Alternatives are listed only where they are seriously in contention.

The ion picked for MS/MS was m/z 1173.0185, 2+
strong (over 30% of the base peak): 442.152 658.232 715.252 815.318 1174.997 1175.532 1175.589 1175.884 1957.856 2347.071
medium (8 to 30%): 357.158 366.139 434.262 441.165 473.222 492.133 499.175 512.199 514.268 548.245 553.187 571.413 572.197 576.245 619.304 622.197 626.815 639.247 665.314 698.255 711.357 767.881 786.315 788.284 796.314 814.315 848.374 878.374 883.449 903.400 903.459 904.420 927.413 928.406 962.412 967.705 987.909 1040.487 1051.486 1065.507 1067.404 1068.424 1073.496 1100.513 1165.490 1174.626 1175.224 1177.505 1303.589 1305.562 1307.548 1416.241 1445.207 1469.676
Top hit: [Gln->pyro-Glu]-QQDSESGVLIEDVNEDDVQSR (good, 90%)
Elemental formula: C94H149N27O43
Calculated mass: 2344.0303 Da
Precursor error: -3.3 ppm
Organism: Mus musculus
Measured neutral mass: 2344.022 Da
Annotation: 442.15 (b(4)) | 553.19 (b(5)-18) | 658.23 (b(6)) | 715.25 (b(7)) | 796.31 (b(8)-18) | 814.32 (b(8)) | 848.37 (y(7)) | 927.41 (b(9)) | 962.41 (y(8)) | 1040.49 (b(10)) | 1305.56 (y(11))

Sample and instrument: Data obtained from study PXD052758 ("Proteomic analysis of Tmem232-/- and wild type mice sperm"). The sample material stems from Mus musculus. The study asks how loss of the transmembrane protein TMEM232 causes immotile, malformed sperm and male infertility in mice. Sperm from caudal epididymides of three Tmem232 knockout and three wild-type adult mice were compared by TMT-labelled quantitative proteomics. The sample: material: sperm from caudal epididymis; time: 8 weeks old; multiplexed genotypes: Tmem232 knockout and wild type. Digestion protease: trypsin. These spectra were measured on timsTOF Pro. Fragment m/z values are singly charged equivalents where a charge could be assigned, and as recorded otherwise.